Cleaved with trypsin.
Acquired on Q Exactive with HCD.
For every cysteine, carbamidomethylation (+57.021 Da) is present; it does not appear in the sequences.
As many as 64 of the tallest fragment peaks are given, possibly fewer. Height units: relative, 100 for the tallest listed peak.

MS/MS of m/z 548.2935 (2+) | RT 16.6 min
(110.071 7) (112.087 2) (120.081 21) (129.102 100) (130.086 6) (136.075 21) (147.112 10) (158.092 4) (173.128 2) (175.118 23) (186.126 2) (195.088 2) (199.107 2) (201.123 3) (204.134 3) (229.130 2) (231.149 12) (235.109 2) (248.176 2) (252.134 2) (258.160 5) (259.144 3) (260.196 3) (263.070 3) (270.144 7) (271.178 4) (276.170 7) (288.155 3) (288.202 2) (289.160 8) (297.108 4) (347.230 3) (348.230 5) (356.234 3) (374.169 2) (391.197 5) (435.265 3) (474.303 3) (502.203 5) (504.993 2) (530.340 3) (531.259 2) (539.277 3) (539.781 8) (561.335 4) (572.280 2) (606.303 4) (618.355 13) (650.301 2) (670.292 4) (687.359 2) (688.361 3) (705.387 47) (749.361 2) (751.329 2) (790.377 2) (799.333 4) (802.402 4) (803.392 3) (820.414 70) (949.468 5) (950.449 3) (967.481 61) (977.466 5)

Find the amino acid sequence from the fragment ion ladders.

The precursor has m/z 548.2935 and charge 2+, which gives a neutral mass of 1094.572 Da.

We read the y series from the C-terminus, starting from water plus a proton (19.018):
y1 175.118: +156.100 = R
y2 288.202: +113.084 = L/I
y4 474.303: +186.101 = maybe S + V; order not shown
y5 561.335: +87.032 = S
y6 618.355: +57.020 = G
y7 705.387: +87.032 = S
y8 820.414: +115.027 = D
y9 967.481: +147.067 = F
The whole peptide (MH+) lies 128.10 above the last y ion, matching K

Reading the b ions from the N-terminus, with a proton (1.007) as the start:
b2 276.170: +275.163 = maybe F + K; order not shown
b3 391.197: +115.027 = D

Partial sequence: KFDSGS[186.101]LR. L stands for leucine or isoleucine, which have the same mass.

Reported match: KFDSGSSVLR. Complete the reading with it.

- SV: calculated 186.100, observed 186.101
The whole peptide comes to 1094.572 Da, against 1094.572 measured.

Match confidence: 99%
What each peak is: R-NH3 immonium at 112.087, F immonium at 120.081, y(1)-NH3 at 158.092, y(1) at 175.118, a(2) at 248.176, b(2)-H2O at 258.160, b(2)-NH3 at 259.144, y(2)-NH3 at 271.178, b(2) at 276.170, y(2) at 288.202, b(3)-NH3 at 374.169, b(3) at 391.197, y(4) at 474.303, parent-NH3(2+) at 539.781, y(5) at 561.335, y(6) at 618.355, y(7)-NH3 at 688.361, y(7) at 705.387, b(8)-H2O at 790.377, y(8)-H2O at 802.402, y(8)-NH3 at 803.392, y(8) at 820.414, y(9)-H2O at 949.468, y(9)-NH3 at 950.449, y(9) at 967.481